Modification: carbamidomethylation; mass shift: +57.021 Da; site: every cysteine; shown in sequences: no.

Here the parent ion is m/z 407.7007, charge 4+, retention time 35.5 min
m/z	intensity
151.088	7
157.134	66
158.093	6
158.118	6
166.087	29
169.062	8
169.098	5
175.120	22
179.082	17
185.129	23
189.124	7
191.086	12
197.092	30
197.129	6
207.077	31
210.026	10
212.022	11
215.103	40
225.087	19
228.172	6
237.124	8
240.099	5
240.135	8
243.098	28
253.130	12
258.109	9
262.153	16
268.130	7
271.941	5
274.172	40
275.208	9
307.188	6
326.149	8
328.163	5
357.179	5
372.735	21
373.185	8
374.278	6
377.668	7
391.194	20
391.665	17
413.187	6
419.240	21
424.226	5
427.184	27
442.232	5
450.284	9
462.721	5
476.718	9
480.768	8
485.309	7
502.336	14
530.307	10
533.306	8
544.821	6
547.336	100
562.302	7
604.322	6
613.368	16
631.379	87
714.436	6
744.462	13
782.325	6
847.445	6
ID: SASHFDHAVVSVESR (0.90)
Mods: none; Molecular formula: C69H106N22O24; Error: -0.8 ppm; Matched intensity: 14%; Bond coverage: 6 of 14; Protein's organism: Chlamydomonas reinhardtii; Residues whose order the peaks leave open: S1-H7, V10-V12
Fragment annotation: y1-17 at 158.093; y1 at 175.120; y4-17^2 at 237.124; y2 at 262.153; y3-18 at 373.185; y3 at 391.194; b7^2 at 391.665; b8^2 at 427.184; b9^2 at 476.718; b7 at 782.325

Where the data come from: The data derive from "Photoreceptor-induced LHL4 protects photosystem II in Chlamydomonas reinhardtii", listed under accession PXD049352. Organism of origin: Chlamydomonas reinhardtii. enzyme=trypsin. The peptides were measured on Orbitrap Exploris 480.